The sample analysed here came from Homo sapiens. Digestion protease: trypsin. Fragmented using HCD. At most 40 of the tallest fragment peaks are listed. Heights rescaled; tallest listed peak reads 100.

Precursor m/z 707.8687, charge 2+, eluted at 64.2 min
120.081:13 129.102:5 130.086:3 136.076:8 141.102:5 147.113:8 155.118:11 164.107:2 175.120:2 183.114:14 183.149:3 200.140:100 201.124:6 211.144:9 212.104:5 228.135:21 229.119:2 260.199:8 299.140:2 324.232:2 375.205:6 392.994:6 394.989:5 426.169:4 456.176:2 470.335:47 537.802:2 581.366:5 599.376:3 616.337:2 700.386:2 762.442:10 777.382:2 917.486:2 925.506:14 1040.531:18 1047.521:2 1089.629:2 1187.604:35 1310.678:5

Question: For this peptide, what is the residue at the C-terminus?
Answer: K = lysine.

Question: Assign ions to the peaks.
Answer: {"y1": 147.11, "y2": 260.20, "y4": 470.34, "y5": 599.38, "y6": 762.44, "y7": 925.51, "y8": 1040.53, "y9": 1187.60, "b2": 228.14, "b3": 375.21, "y1-H2O": 129.10, "y1-NH3": 130.09, "y5-H2O": 581.37, "a2": 200.14, "internal-PL-CO": 183.15, "internal-PL": 211.14, "internal-PLI": 324.23, "internal-FDY": 426.17, "internal-YYE": 456.18, "imm. F": 120.08, "imm. Y": 136.08}

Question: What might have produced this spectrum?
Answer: NIFDYYEPLIK
Estimated confidence: 0.99

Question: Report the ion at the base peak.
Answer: For m/z 200.140, the assignment is a2: the first 2 residues (NI), charge 1+, minus CO.

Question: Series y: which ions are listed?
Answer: y1, y2, y4, y5, y6, y7, y8 and y9.

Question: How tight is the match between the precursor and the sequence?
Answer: m/z (calc) = 707.8663; error = +3.4 ppm.